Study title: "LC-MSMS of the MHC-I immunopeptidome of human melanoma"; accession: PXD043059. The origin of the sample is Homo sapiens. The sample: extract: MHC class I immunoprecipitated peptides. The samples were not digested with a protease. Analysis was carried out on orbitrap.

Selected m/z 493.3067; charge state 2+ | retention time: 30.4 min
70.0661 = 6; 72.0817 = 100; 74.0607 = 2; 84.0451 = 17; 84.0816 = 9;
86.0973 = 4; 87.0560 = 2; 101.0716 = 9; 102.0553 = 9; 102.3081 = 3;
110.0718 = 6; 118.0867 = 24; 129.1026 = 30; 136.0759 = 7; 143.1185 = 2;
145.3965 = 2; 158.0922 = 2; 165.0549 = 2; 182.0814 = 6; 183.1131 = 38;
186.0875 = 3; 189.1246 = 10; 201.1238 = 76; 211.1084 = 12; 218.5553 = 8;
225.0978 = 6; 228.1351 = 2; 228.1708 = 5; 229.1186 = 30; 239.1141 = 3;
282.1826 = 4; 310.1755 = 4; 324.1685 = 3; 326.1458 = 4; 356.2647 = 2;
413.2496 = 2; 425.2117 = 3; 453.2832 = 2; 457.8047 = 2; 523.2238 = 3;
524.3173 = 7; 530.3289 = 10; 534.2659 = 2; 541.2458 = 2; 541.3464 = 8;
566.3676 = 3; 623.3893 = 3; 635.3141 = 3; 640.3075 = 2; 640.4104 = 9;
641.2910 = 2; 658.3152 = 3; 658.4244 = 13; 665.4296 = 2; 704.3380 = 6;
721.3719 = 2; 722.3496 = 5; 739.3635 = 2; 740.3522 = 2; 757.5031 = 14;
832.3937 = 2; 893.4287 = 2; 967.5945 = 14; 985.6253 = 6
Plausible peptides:
* EVVKKVNAV, 0.99
Modified residues: none
Molecular formula: C44H80N12O13
Mass error: +2.1 ppm
Intensity explained: 59%
Backbone bonds with an ion: 5 of 8
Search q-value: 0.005
Species: Homo sapiens
Order not fixed by the main ion series: E1-V2, K5-N7
Fragment annotation:
V immonium: 72.0817
E-H2O immonium: 84.0451
K-NH3 immonium: 84.0816
N immonium: 87.0560
a1: 102.0553
y1: 118.0867
int. NA-CO: 158.0922
int. NA: 186.0875
y2: 189.1246
a2: 201.1238
b2-H2O: 211.1084
int. VK: 228.1708
b2: 229.1186
b3-H2O: 310.1755
int. VKK: 356.2647
int. KVNA: 413.2496
y5: 530.3289
b5-H2O: 566.3676
y6: 658.4244
b6-H2O: 665.4296
y7: 757.5031